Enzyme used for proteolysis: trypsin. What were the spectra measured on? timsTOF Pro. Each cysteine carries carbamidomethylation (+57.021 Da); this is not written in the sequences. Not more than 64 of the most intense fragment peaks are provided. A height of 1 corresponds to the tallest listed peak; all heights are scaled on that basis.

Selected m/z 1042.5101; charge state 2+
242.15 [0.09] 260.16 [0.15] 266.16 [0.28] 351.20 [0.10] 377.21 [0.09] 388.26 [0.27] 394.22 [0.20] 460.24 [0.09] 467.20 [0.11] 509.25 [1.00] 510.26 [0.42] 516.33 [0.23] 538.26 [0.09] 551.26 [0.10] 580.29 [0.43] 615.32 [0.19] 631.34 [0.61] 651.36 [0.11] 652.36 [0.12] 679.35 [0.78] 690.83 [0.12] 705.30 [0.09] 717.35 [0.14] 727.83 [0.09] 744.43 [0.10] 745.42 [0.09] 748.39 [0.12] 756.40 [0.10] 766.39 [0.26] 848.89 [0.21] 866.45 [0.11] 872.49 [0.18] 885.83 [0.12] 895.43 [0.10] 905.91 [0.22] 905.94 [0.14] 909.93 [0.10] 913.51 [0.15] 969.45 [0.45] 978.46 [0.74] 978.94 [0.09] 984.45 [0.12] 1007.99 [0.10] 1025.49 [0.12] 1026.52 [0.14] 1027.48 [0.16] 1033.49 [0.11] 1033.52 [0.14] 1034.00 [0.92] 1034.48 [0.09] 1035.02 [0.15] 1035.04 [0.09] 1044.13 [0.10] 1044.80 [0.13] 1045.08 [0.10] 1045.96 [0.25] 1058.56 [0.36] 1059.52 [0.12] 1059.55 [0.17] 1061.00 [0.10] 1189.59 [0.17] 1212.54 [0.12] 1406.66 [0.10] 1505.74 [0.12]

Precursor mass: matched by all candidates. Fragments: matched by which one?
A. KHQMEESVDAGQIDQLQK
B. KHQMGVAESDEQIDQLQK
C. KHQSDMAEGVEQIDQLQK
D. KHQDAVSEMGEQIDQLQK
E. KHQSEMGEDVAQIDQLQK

KHQDAVSEMGEQIDQLQK, choice D. The number of matched b and y ions is 11 for A, 11 for B, 12 for C, 18 for D and 11 for E.

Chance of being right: 99%
Fragment annotation:
  509.25 b(4)
  1034.00 precursor-17^2+
  679.35 b(6)
  978.46 y(17)^2+
  631.34 y(5)
  969.45 b(17)^2+
  580.29 b(5)
  1058.56 y(9)
  266.16 b(2)
  388.26 y(3)
  766.39 b(7)
  848.89 b(15)^2+
  394.22 b(3)
  872.49 y(7)
  1189.59 y(10)
  1212.54 b(11)
  1033.49 precursor-18^2+
  651.36 a(6)
  909.93 y(16)^2+
  744.43 y(6)
  895.43 b(8)
  242.15 int. QI